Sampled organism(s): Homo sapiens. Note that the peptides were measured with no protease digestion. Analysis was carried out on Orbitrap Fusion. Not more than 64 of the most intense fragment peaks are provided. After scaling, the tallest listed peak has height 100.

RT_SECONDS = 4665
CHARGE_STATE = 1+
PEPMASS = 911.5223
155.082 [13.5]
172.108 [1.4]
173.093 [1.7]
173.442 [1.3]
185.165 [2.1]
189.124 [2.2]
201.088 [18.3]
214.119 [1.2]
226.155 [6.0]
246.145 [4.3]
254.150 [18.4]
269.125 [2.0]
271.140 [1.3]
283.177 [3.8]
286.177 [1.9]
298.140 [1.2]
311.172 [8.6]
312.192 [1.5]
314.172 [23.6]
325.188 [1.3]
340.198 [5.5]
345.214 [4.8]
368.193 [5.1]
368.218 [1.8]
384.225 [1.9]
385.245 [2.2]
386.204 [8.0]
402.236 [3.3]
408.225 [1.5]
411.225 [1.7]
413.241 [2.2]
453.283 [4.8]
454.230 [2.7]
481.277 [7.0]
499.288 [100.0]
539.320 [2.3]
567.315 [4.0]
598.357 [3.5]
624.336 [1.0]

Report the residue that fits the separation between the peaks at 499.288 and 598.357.
Taking the difference yields 99.069, in agreement with valine (V), residue mass 99.068.

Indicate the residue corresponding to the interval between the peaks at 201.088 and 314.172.
Gap 113.084: leucine or isoleucine (L/I), residue mass 113.084.

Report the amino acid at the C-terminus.
Leucine or isoleucine, i.e. L/I.

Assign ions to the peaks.
189.12 y2+; 246.15 y3+; 345.21 y4+; 402.24 y5+; 499.29 y6+; 598.36 y7+; 201.09 b2+; 314.17 b3+; 413.24 b4+; 567.32 b6+; 173.09 a2+; 286.18 a3+; 385.25 a4+; 539.32 a6+; 155.08 internal PG; 214.12 internal GVG; 254.15 internal VPG; 271.14 internal GVGG; 311.17 internal PGVG; 368.19 internal PGVGG

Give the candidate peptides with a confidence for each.
AELVPGVGGI
Estimated confidence: near certain, 99%
Close rivals: none

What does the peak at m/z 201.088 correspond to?
It is b2+ at m/z 201.088: the first 2 residues (AE), charge 1+.

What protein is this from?
Intraflagellar transport protein 140 homolog (IFT140, Q96RY7), residues 563 to 572.

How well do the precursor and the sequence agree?
The theoretical value, m/z 911.5197, yields a relative error of +2.9 ppm.